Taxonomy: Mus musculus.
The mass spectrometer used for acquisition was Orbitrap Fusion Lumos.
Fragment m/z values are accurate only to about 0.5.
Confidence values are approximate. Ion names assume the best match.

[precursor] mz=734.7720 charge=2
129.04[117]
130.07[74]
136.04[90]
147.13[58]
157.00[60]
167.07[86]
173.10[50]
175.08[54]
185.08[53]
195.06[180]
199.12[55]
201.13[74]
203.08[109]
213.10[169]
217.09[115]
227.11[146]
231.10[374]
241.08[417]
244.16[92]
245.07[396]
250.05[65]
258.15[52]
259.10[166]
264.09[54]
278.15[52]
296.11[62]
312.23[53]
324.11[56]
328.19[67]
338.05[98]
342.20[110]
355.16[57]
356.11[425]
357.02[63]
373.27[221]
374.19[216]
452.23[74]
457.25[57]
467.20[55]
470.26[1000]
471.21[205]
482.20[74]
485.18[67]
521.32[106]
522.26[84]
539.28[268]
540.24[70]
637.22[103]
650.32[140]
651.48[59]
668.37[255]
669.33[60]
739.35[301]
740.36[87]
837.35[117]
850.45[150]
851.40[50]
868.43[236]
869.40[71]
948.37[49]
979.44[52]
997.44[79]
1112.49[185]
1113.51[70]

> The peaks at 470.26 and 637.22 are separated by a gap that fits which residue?
The step is 166.96; serine (S) with phosphorylation has residue mass 167.00 and matches it.

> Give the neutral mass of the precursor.
It comes to 1467.529 Da, via (m/z − 1.00728) × 2.

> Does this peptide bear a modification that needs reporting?
Yes, list phosphorylation on S8.

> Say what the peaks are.
147.13 -> y1 | 373.27 -> y3 | 470.26 -> y4 | 637.22 -> y5 | 837.35 -> y7 | 259.10 -> b2 | 129.04 -> y1-H2O | 258.15 -> y2-H2O | 355.16 -> y3-H2O | 452.23 -> y4-H2O | 539.28 -> y5-H3PO4 | 668.37 -> y6-H3PO4 | 739.35 -> y7-H3PO4 | 868.43 -> y8-H3PO4 | 948.37 -> y8-H2O | 997.44 -> y9-H3PO4 | 1112.49 -> y10-H3PO4 | 241.08 -> b2-H2O | 356.11 -> b3-H2O | 485.18 -> b4-H2O | 231.10 -> a2 | 357.02 -> b3-H2O iso1 | 471.21 -> y4 iso1 | 540.24 -> y5-H3PO4 iso1 | 669.33 -> y6-H3PO4 iso1 | 740.36 -> y7-H3PO4 iso1 | 869.40 -> y8-H3PO4 iso1 | 1113.51 -> y10-H3PO4 iso1

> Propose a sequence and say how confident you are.
EEDEEAES[+79.9663]PPEK
Confidence: 99%

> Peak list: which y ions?
y1, y3, y4, y5 and y7.

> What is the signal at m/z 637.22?
That's y5 at m/z 637.22, in other words the last 5 residues (SPPEK), charge 1+.